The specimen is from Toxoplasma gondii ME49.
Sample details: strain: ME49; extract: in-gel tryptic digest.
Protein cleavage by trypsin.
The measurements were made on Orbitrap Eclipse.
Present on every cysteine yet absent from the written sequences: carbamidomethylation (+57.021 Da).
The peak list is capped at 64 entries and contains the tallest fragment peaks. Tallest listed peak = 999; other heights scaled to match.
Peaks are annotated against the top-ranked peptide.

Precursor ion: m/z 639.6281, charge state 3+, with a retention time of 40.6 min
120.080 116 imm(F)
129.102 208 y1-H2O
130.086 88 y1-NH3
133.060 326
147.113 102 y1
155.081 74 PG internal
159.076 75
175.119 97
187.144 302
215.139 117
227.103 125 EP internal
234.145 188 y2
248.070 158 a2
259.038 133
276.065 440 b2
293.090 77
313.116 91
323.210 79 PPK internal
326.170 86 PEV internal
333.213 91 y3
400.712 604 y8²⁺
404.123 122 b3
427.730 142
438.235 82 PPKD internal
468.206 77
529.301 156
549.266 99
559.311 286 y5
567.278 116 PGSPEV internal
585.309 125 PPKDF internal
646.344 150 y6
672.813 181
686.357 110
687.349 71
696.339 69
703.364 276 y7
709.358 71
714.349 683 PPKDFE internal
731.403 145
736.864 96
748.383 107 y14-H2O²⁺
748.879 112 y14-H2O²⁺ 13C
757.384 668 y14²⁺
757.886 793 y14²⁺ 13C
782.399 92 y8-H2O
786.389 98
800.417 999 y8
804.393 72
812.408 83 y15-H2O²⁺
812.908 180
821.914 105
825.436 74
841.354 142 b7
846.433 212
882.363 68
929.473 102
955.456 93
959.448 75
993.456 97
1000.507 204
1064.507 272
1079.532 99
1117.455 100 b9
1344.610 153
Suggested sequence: DCQPPKDFEPGSPEVSK (near certain, 99%)
Error: +0.1 ppm
Backbone bonds with an ion: 10 of 16
Species: Toxoplasma gondii
Order not fixed by the main ion series: D1-C2, P4-D7, F8-E9, P13-E14